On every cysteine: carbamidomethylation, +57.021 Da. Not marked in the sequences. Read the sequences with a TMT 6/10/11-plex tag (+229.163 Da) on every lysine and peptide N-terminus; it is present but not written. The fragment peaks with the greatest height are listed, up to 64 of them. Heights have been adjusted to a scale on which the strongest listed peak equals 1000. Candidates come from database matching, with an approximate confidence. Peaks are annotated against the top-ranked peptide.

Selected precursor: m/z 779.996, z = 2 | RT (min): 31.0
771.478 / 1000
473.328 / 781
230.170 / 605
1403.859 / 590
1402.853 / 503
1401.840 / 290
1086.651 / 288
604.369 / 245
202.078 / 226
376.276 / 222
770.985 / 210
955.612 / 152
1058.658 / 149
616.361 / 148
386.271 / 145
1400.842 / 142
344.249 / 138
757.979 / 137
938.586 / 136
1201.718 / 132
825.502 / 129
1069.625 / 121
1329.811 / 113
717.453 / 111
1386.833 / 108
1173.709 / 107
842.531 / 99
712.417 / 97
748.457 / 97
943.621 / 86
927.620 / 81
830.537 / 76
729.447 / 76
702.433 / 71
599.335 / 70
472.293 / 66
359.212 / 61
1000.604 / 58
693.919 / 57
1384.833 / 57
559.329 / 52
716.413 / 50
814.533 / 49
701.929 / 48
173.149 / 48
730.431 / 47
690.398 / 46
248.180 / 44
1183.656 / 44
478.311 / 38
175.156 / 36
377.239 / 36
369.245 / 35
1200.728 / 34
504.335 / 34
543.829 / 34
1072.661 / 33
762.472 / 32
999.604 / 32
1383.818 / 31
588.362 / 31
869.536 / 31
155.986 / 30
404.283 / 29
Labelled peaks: 230.170 [intact tag], 376.276 [y1], 386.271 [b1], 473.328 [y2], 478.311 [b6++], 543.829 [b7++], 588.362 [a3], 599.335 [b3-NH3], 604.369 [y3], 616.361 [b3], 712.417 [b4-NH3], 717.453 [y4], 729.447 [b4], 770.985 [precursor-H2O++], 771.478 [precursor-NH3++], 814.533 [a5], 825.502 [b5-NH3], 830.537 [y5], 842.531 [b5], 927.620 [a6], 938.586 [b6-NH3], 943.621 [y6], 955.612 [b6], 1058.658 [a7], 1069.625 [b7-NH3], 1072.661 [y7], 1086.651 [b7], 1173.709 [y8]
ID: RTEIIIMPK
Confidence: very likely
Chemical formula: C65[13C]8H129N15[15N]2O17S
Share of listed intensity explained: 60%
Bonds covered: 8 of 8
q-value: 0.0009
Precursor neutral mass: 1557.977 Da
Order not fixed by the main ion series: none

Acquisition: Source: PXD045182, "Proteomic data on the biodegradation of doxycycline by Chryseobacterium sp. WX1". Species sampled: Chryseobacterium sp. P567. Conditions of this sample: strain: WX1; material: cells; time: 24 h; medium: doxycycline degradation medium. The digest was prepared with trypsin. How were the spectra acquired? On Orbitrap Exploris 480, using HCD.